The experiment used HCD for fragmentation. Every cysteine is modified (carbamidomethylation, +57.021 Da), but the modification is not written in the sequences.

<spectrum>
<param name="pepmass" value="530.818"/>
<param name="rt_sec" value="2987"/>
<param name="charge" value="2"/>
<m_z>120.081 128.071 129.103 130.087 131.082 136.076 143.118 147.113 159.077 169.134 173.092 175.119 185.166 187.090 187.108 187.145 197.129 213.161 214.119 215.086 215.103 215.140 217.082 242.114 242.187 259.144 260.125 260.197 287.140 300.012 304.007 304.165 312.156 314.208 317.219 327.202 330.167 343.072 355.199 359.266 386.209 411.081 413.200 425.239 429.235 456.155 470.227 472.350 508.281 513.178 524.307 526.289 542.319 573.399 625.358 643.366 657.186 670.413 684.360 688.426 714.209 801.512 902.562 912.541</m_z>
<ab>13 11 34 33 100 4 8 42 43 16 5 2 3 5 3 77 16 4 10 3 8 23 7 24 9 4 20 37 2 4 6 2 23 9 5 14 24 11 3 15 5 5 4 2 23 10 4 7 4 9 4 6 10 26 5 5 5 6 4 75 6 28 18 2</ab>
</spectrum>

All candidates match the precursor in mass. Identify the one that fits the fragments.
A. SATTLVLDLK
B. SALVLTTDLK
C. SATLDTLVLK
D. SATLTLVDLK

The answer is C, SATLDTLVLK. Matches among the b and y ions: 6 for A, 4 for B, 10 for C and 7 for D.

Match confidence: 0.99
What each peak is: y1 147.113, y2 260.197, y3 359.266, y4 472.350, y5 573.399, y6 688.426, y7 801.512, y8 902.562, b2 159.077, b3 260.125, y1-H2O 129.103, y1-NH3 130.087, y2-H2O 242.187, y6-H2O 670.413, b3-H2O 242.114, b4-H2O 355.199, b5-H2O 470.227, b7-H2O 684.360, a2 131.082, internal-AT 173.092, internal-LV-CO 185.166, internal-TL-CO 187.145, internal-TL-H2O 197.129, internal-LV 213.161, internal-TL 215.140, internal-DT 217.082, internal-TLD-H2O 312.156, internal-TLV 314.208, internal-TLD 330.167, internal-DTLV 429.235